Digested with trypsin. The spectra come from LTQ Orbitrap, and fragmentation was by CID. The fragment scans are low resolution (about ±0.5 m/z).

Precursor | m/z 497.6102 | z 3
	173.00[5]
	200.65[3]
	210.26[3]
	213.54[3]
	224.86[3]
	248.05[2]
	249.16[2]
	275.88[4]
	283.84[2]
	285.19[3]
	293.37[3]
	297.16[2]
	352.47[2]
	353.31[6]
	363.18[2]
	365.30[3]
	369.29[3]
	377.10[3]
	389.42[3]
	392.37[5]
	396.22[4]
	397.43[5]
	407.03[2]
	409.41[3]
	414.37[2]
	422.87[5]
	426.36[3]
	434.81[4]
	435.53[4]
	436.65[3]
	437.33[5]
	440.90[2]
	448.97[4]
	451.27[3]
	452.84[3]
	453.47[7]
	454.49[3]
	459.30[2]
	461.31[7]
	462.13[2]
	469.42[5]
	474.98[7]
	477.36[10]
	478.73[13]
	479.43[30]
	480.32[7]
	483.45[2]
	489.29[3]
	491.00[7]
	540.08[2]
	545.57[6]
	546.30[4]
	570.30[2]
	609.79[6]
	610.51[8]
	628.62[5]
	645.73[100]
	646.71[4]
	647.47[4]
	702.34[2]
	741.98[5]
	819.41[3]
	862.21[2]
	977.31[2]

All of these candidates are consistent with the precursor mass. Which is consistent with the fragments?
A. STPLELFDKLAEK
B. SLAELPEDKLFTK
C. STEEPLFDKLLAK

Answer B: SLAELPEDKLFTK. Count the b and y ions that match: 4 for A, 9 for B and 1 for C.

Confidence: confident
Peak assignments:
645.73,y11(2+)
610.51,y10(2+)
489.29,y8(2+)
248.05,y2
440.90,y7(2+)
702.34,y12(2+)